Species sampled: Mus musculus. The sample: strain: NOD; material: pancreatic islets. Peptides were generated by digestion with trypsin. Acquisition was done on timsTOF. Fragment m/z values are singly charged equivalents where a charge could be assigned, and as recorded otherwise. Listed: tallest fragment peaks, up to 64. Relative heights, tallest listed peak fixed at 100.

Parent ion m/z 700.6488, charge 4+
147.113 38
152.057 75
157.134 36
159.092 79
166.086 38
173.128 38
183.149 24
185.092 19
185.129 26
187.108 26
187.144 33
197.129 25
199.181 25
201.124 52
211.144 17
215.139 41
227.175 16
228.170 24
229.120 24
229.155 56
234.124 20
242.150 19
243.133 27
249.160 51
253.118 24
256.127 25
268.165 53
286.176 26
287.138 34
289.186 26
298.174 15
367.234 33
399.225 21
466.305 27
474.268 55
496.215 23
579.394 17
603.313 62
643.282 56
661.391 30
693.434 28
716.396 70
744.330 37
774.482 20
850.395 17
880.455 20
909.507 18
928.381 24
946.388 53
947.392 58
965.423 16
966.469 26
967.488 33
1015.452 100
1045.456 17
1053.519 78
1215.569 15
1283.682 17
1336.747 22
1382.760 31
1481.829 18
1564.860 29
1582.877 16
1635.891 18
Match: VVHLLNDQH(cam)LGVVTAATSLITTLAQK (15%); or VVH(cam)LLNDQHLGVVTAATSLITTLAQK (10%); or other (75%)
Positional isomers that this scan does not fully resolve.
Labelled peaks for the first candidate: 147.113: y1, 1382.760: b12, 661.391: y6, 1564.860: b14-H2O, 774.482: y7, 1635.891: b15-H2O, 1481.829: b13, 1283.682: b11, 1582.877: b14